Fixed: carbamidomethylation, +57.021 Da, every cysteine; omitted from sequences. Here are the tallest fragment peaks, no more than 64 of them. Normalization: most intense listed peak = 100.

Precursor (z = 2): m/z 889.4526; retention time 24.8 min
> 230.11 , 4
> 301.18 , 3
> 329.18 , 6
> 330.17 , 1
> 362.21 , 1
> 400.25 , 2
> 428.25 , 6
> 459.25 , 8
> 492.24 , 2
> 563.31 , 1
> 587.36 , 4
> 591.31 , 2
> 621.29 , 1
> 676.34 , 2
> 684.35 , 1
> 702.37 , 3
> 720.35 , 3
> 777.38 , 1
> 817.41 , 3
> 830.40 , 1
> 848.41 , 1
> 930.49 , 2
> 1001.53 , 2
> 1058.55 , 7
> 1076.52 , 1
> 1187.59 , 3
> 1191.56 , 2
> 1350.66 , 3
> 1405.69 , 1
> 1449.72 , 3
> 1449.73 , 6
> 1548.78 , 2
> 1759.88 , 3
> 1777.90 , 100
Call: TGAVVYEGAIDDKPTNK (99%)
Mods: none | Calculated mass: 1776.8894 Da | Mass error: +0.7 ppm | Bond coverage: 12 of 16 | Protein's organism: Caulobacter vibrioides | Observed mass: 1776.891 Da | Order taken from the database: T1-A3, T15-K17
Interpreted peaks:
ion	m/z
b3	230.11
a4	301.18
b4	329.18
y3	362.21
a5	400.25
b5	428.25
y4	459.25
y5	587.36
b6	591.31
y6-H2O	684.35
y6	702.37
b7	720.35
b8	777.38
y7	817.41
b9-H2O	830.40
b9	848.41
y8	930.49
y9	1001.53
y10	1058.55
b11	1076.52
y11	1187.59
b12	1191.56
y12	1350.66
y13	1449.72
y14	1548.78
precursor	1777.90

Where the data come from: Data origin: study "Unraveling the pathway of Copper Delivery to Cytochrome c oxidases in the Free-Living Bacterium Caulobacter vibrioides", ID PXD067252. Source species: Caulobacter vibrioides NA1000. Sample details: strain: NA1000; material: whole cells. The protein sample was treated with trypsin for digestion. Data were collected on timsTOF Pro.